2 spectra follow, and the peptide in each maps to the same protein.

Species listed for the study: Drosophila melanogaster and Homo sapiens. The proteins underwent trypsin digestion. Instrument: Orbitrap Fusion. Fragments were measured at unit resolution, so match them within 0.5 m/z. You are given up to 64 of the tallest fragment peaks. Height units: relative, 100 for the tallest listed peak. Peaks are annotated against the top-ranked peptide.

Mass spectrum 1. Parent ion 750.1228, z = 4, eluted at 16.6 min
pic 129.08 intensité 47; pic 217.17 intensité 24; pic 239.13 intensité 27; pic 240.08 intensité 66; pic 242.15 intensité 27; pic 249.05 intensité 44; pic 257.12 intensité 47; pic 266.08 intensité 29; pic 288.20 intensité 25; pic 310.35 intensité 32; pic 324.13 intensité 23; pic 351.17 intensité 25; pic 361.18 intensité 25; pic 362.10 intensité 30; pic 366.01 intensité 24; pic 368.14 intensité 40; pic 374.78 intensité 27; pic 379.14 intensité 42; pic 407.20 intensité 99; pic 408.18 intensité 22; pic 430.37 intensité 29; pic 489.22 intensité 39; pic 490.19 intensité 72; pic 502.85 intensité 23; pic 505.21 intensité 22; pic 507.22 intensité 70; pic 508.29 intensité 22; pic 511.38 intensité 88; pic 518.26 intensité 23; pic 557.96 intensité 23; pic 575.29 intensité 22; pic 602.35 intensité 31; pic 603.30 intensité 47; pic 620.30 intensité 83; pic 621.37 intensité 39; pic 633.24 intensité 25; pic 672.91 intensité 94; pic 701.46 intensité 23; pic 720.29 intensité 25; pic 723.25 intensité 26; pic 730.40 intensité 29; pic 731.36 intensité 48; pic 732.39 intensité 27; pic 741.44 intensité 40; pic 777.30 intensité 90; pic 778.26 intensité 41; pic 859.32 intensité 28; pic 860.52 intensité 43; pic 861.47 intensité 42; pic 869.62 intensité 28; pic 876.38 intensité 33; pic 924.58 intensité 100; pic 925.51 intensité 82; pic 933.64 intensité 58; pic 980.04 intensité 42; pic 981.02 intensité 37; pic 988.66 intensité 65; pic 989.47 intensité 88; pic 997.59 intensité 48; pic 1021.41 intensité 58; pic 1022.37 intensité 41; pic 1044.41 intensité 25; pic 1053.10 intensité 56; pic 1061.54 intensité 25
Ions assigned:
407.20,y3 +PYK
720.29,y6 +GQQ
777.30,y7 +G
1021.41,y9 +PF
511.38,y9^2
672.91,y12^2 +PPE
741.44,y13^2 +H
869.62,y15^2 +QQ
933.64,y16^2 +Q
997.59,y17^2 +Q
1061.54,y18^2 +Q
266.08,b2 +QH
379.14,b3 +L
507.22,b4 +Q
620.30,b5 +L
374.78,b6^2 +Q
502.85,b8^2 +QQ
989.47,b16^2
129.08,y1-H2O
518.26,y4-NH3
361.18,b3-H2O
362.10,b3-NH3
489.22,b4-H2O
602.35,b5-H2O
603.30,b5-NH3
730.40,b6-H2O
731.36,b6-NH3
859.32,b7-NH3
351.17,a3
876.38,b7 or b14^2
408.18,y3 13C
508.29,b4 13C
621.37,b5 13C
732.39,b6-NH3 13C
778.26,y7 13C
1022.37,y9 13C
Putative IDs: {"QHLQLQQQQQQQHPPEPFGGQQPYK": "99%"}

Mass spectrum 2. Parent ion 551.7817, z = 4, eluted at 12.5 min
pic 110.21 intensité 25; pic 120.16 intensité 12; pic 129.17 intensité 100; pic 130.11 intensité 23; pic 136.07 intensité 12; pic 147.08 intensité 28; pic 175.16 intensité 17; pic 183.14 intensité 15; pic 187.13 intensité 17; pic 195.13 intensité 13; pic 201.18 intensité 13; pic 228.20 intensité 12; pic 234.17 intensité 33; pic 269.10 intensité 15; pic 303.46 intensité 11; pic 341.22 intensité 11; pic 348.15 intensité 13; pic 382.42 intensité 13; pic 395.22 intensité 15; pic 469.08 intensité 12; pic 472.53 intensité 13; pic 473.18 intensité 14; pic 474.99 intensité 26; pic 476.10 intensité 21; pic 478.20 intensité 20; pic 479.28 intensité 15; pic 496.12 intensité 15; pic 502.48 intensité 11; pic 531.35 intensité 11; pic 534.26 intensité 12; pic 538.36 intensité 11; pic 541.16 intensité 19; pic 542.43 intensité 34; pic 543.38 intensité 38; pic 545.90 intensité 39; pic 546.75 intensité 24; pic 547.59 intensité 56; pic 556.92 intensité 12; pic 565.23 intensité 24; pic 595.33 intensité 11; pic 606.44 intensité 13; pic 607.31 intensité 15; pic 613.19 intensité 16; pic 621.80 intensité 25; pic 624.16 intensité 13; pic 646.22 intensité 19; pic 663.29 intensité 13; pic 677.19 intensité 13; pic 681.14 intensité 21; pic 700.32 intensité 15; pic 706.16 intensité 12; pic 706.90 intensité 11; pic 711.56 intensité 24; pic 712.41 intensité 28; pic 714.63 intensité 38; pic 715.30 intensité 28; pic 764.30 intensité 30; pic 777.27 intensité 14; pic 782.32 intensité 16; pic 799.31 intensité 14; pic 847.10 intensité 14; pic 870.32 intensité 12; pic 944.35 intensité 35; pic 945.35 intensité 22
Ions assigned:
147.08,y1 +K
234.17,y2 +S
613.19,y5 +HLE
944.35,y8 +PPH
538.36,y9^2 +M
195.13,b2 +HG
395.22,b4 +SI
496.12,b5 +T
624.16,b6 +Q
681.14,b7 +G
341.22,b7^2
782.32,b8 +T
565.23,b11^2 +PLH
129.17,y1-H2O
478.20,b5-H2O
764.30,b8-H2O
663.29,y11^2 or b7-H2O
945.35,y8 13C
Putative IDs: {"HGSITQGTPLHMPPHHLESK": "99%"}

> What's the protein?
Smrter, isoform G (Smr, M9PGZ8, Drosophila melanogaster).